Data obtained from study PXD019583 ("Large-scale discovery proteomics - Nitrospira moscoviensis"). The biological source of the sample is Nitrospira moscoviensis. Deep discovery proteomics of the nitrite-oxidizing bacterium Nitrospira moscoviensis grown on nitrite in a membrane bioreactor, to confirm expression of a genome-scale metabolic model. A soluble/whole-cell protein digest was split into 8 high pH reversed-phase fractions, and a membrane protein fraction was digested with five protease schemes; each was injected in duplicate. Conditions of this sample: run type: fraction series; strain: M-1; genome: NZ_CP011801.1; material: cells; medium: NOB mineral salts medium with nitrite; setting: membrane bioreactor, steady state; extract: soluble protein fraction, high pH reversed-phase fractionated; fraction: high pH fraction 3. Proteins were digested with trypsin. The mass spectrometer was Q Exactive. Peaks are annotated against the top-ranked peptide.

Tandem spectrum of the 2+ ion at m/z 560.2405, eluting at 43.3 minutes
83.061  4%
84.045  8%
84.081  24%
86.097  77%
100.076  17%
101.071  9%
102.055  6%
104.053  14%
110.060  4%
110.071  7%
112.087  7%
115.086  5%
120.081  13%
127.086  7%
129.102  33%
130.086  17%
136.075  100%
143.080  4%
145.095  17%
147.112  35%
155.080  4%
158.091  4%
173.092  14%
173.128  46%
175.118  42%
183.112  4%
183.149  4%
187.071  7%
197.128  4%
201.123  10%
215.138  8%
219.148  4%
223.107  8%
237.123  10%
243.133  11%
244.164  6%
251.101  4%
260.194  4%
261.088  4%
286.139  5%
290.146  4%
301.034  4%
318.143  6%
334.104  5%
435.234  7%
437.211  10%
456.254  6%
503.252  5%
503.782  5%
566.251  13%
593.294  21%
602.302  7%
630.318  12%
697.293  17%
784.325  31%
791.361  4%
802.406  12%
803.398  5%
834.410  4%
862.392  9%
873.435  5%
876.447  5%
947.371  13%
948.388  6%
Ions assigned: immonium E-H2O (84.045), immonium E (102.055), immonium M (104.053), immonium R-NH3 (112.087), immonium F (120.081), immonium Y (136.075), a2 (145.095), b2-H2O (155.080), y1-NH3 (158.091), b2 (173.092), y1 (175.118), y2 (290.146), b3-H2O (318.143), y3 (437.211), y4 (566.251), y5 (697.293), y6 (784.325), y7 (947.371)
Shortlist:
* ATYSMEFDR	high, 99%
Molecular formula: C48H70N12O17S
Calculated monoisotopic mass: 1118.4703 Da
Mass error: -3.4 ppm
Cleavages seen: 7 of 8
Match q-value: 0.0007
Source protein: Elongation factor G (fusA, A0A0K2G9I2)
Residues: 666-674
Species: Nitrospira moscoviensis
Precursor neutral mass: 1118.466 Da
Residues whose order the peaks leave open: A1-T2